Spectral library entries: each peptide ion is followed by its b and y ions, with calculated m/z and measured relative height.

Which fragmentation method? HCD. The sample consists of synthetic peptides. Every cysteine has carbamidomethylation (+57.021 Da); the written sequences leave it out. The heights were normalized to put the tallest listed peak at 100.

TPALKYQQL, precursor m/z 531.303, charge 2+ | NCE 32
132.102 56 y1
199.108 100 b2
260.160 34 y2
270.145 89 b3
383.229 37 b4
388.219 11 y3
401.727 10 b7^2+
480.779 18 y8^2+
511.324 9 b5

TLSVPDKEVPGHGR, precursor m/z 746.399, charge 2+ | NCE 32
175.119 9 y1
215.139 25 b2
232.140 3 y2
302.171 30 b3
369.199 1 y3
426.221 2 y4
440.243 4 y8^2+
497.757 2 y9^2+
523.274 37 y5
546.283 49 y10^2+
595.817 8 y11^2+
622.342 12 y6
639.333 9 y12^2+
695.875 2 y13^2+
751.385 12 y7
870.457 3 b8
879.480 18 y8
969.525 3 b9
994.506 6 y9
1091.559 100 y10
1190.628 3 y11
1277.660 9 y12

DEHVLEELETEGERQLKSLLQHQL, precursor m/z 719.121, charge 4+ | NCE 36
132.102 63 y1
245.077 91 b2
260.160 21 y2
382.136 100 b3
397.219 45 y3
481.204 65 b4
560.313 9 y14^3+
593.995 12 y15^3+
594.288 28 b5
638.362 24 y5
723.331 33 b6
751.446 11 y6
798.427 23 y20^3+
826.422 22 b21^3+
831.450 19 y21^3+
838.478 23 y7
839.965 14 y14^2+
852.373 66 b7
872.108 15 b22^3+
890.489 49 y15^2+
955.010 36 y16^2+
1011.553 22 y17^2+
1140.595 18 y19^2+

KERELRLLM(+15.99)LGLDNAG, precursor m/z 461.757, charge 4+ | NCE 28
147.076 14 y2
395.897 20 b9^3+
406.741 1 b6^2+
433.592 18 b10^3+
452.599 83 b11^3+
490.294 10 b12^3+
519.825 4 b8^2+
528.636 72 b13^3+
566.650 22 b14^3+
590.329 3 b15^3+
593.342 25 b9^2+
649.884 18 b10^2+
678.395 100 b11^2+
734.937 40 b12^2+
792.451 77 b13^2+
793.938 3 y14^2+
849.472 3 b14^2+

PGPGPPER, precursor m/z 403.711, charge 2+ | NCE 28
155.081 22 b2
175.119 7 y1
249.637 11 y4^2+
252.134 2 b3
278.148 4 y5^2+
309.156 9 b4
326.674 100 y6^2+
355.185 17 y7^2+
401.214 5 y3
498.267 21 y4
555.289 23 y5
652.341 26 y6
709.363 53 y7

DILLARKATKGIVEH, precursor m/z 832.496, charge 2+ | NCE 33
156.077 100 y1
229.118 16 b2
285.119 30 y2
342.202 15 b3
384.188 19 y3
455.286 4 b4
497.272 2 y4
526.324 1 b5
554.293 10 y5
555.853 4 b10^2+
584.364 7 b11^2+
640.906 14 b12^2+
661.899 2 y12^2+
682.425 8 b6
690.440 20 b13^2+
718.441 5 y13^2+
754.962 36 b14^2+
774.983 11 y14^2+
783.436 3 y7
810.520 5 b7
881.557 4 b8
982.604 5 b9
1110.699 10 b10
1167.721 5 b11
1209.706 2 y11
1280.805 9 b12
1322.790 2 y12
1379.873 10 b13
1508.916 7 b14

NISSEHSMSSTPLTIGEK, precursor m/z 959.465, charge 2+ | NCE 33
147.113 34 y1
228.134 52 b2
276.155 9 y2
315.166 10 b3
333.177 92 y3
446.261 43 y4
547.309 38 y5
668.300 33 b6
686.314 10 b13^2+
694.348 35 y13^2+
755.332 29 b7
757.445 100 y7
845.901 49 y16^2+
886.372 16 b8
973.404 12 b9
1032.557 41 y10
1060.436 11 b10
1161.484 13 b11
1163.598 38 y11
1250.630 62 y12
1387.689 28 y13

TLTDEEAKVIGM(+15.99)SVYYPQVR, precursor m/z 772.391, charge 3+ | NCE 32
175.119 13 y1
215.139 42 b2
250.153 5 y4^2+
274.187 3 y2
316.187 7 b3
331.685 3 y5^2+
402.246 1 y3
431.214 2 b4
499.299 59 y4
560.256 1 b5
662.362 38 y5
714.371 1 y12^2+
760.336 6 b7
778.419 7 y13^2+
813.937 8 y14^2+
825.425 100 y6
878.459 4 y15^2+
888.431 5 b8
924.494 13 y7
942.980 6 y16^2+
987.499 10 b9
1000.493 7 y17^2+
1011.526 21 y8
1051.017 29 y18^2+
1100.583 7 b10
1158.561 4 y9
1215.583 17 y10
1328.667 13 y11
1427.735 5 y12

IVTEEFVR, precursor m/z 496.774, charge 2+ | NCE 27
175.119 2 y1
213.160 28 b2
274.187 1 y2
314.207 2 b3
340.174 1 y5^2+
390.698 4 y6^2+
421.256 4 y3
440.232 1 y7^2+
443.250 1 b4
550.298 10 y4
572.293 1 b5
679.341 10 y5
719.361 1 b6
780.389 100 y6
879.457 11 y7

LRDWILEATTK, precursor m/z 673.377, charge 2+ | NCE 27
147.113 68 y1
248.160 100 y2
270.192 18 b2
349.208 48 y3
385.219 29 b3
399.237 3 b6^2+
420.245 89 y4
463.758 21 b7^2+
499.277 15 b8^2+
549.288 30 y5
549.801 11 b9^2+
571.299 10 b4
616.835 5 y10^2+
662.372 36 y6
684.383 39 b5
775.456 7 y7
797.467 46 b6
926.509 98 b7
961.535 20 y8
997.547 51 b8
1076.562 24 y9
1098.594 62 b9
1199.642 47 b10